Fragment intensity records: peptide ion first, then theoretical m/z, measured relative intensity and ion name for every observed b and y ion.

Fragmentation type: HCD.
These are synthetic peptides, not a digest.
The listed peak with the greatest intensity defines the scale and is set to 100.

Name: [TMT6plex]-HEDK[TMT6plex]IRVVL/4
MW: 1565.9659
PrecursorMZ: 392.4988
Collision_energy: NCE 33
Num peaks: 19
132.102 18 y1
184.118 21 b1++
231.170 5 y2
248.639 10 b2++
306.153 25 b3++
323.524 8 b4+++
367.229 36 b1
413.252 100 b6+++
446.275 31 b7+++
478.845 20 y6++
479.298 20 b8+++
484.782 10 b4++
486.340 8 y4
496.272 11 b2
536.358 30 y7++
541.324 8 b5++
599.424 7 y5
600.879 30 y8++
611.299 6 b3

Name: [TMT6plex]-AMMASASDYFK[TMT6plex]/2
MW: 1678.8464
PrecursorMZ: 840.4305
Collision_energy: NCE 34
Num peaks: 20
301.207 66 b1
376.276 58 y1
432.248 65 b2
523.344 32 y2
563.288 60 b3
634.325 47 b4
686.407 100 y3
721.357 30 b5
792.395 23 b6
801.434 15 y4
879.427 14 b7
888.466 26 y5
959.504 19 y6
994.453 73 b8
1046.536 33 y7
1117.573 32 y8
1157.517 17 b9
1248.613 23 y9
1304.585 11 b10
1379.654 18 y10

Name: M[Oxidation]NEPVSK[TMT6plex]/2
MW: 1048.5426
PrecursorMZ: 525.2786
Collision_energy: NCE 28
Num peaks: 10
262.086 36 b2
330.218 10 y4++
376.276 8 y1
391.128 37 b3
463.308 27 y2
562.376 8 y3
587.249 1 b5
659.429 100 y4
788.472 8 y5
902.514 2 y6

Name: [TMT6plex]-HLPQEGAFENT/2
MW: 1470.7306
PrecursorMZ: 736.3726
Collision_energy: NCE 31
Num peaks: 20
120.066 3 y1
234.108 12 y2
363.151 3 y3
367.229 32 b1
417.737 12 b5++
446.248 89 b6++
480.313 100 b2
481.766 76 b7++
510.219 2 y4
555.301 14 b8++
577.366 3 b3
619.822 18 b9++
676.843 6 b10++
705.424 21 b4
834.467 24 b5
891.489 22 b6
962.526 64 b7
992.432 6 y9
1109.594 24 b8
1238.637 21 b9

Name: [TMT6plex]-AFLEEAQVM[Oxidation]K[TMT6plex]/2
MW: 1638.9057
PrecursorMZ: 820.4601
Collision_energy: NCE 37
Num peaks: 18
301.207 98 b1
376.276 64 y1
448.276 100 b2
523.311 12 y2
561.360 63 b3
622.380 8 y3
690.402 83 b4
750.438 6 y4
819.445 92 b5
821.475 8 y5
890.482 70 b6
950.518 4 y6
1018.541 92 b7
1079.560 7 y7
1117.609 46 b8
1192.645 4 y8
1264.645 2 b9
1339.713 3 y9

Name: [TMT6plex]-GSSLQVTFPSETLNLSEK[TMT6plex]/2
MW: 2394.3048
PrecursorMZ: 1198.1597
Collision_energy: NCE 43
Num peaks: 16
287.192 14 b1
374.224 20 b2
376.276 38 y1
461.256 57 b3
505.318 13 y2
574.340 54 b4
592.350 28 y3
702.398 100 b5
705.434 17 y4
801.467 36 b6
819.477 12 y5
902.514 29 b7
932.561 4 y6
1033.609 7 y7
1049.583 8 b8
1346.736 11 y10

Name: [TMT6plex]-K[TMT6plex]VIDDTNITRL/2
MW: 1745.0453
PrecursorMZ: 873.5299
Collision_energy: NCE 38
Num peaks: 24
288.203 7 y2
389.251 10 y3
502.335 5 y4
515.321 26 b5++
565.845 13 b6++
587.428 44 b1
616.378 5 y5
622.866 62 b7++
679.408 16 b8++
686.497 17 b2
717.425 100 y6
729.932 9 b9++
799.581 6 b3
807.983 16 b10++
832.452 56 y7
914.608 42 b4
947.479 7 y8
1029.635 43 b5
1060.563 6 y9
1130.682 2 b6
1159.632 11 y10
1244.725 9 b7
1357.809 3 b8
1458.857 3 b9

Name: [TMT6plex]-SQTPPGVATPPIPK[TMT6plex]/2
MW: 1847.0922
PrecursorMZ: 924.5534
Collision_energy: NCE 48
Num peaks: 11
317.202 60 b1
376.276 24 y1
445.261 58 b2
473.328 100 y2
546.308 34 b3
586.413 2 y3
683.465 3 y4
780.518 5 y5
797.435 9 b6
896.504 3 b7
967.541 1 b8

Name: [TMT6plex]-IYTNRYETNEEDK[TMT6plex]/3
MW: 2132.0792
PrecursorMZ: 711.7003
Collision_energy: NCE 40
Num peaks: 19
343.254 36 b1
376.276 100 y1
439.258 9 b5++
491.303 26 y2
506.318 25 b2
585.311 9 b7++
607.365 13 b3
620.345 19 y3
721.408 14 b4
749.388 16 y4
757.378 6 b10++
814.392 4 y11++
821.899 4 b11++
863.431 14 y5
879.413 24 b12++
895.923 11 y12++
964.478 20 y6
1093.521 9 y7
1256.584 11 y8

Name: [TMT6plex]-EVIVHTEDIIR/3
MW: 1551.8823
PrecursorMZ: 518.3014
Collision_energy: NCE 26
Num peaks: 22
175.119 15 y1
359.213 2 b1
373.706 1 y6++
401.287 21 y3
404.250 59 b5++
442.235 61 y7++
454.774 32 b6++
458.281 14 b2
491.769 10 y8++
516.314 16 y4
519.295 15 b7++
571.365 52 b3
576.809 45 b8++
597.846 1 y10++
633.351 18 b9++
645.357 33 y5
670.434 100 b4
689.893 10 b10++
746.404 98 y6
807.493 2 b5
883.463 24 y7
982.532 4 y8

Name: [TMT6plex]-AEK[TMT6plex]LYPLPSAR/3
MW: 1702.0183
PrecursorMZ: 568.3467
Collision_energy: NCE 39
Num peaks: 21
175.119 57 y1
246.156 6 y2
301.207 13 b1
333.188 3 y3
394.258 31 b3++
430.250 44 b2
450.800 60 b4++
532.331 100 b5++
543.325 5 y5
580.858 15 b6++
637.395 43 y9++
640.378 46 y6
701.916 6 y10++
729.442 4 b9++
764.961 7 b10++
787.508 2 b3
803.441 11 y7
900.592 2 b4
916.525 7 y8
1063.655 3 b5
1273.792 1 b7

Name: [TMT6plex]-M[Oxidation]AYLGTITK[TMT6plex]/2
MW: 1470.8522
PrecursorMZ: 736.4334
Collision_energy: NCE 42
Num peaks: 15
376.276 97 y1
377.206 33 b1
431.284 3 y6++
448.243 18 b2
477.323 100 y2
590.407 46 y3
611.306 15 b3
691.455 25 y4
724.390 4 b4
748.477 77 y5
781.412 3 b5
861.561 38 y6
882.459 4 b6
1024.624 16 y7
1095.661 21 y8

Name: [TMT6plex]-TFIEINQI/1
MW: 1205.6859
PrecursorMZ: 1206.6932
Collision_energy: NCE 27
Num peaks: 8
331.218 10 b1
374.203 2 y3
478.286 26 b2
591.370 44 b3
720.413 100 b4
833.497 83 b5
947.540 46 b6
1075.599 49 b7

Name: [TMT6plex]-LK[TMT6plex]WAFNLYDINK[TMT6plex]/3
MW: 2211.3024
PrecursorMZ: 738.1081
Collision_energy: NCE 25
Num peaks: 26
302.205 2 y3++
343.254 3 b1
350.760 6 b2++
376.276 11 y1
441.250 3 y5++
443.799 5 b3++
479.318 18 b4++
490.319 42 y2
497.792 2 y6++
552.852 22 b5++
554.814 2 y7++
603.403 42 y3
609.874 42 b6++
666.416 100 b7++
718.430 51 y4
747.947 59 b8++
805.461 97 b9++
862.003 42 b10++
881.493 51 y5
919.024 10 b11++
935.535 5 y11++
957.629 4 b4
994.577 12 y6
1104.697 4 b5
1326.725 2 y9
1331.824 3 b7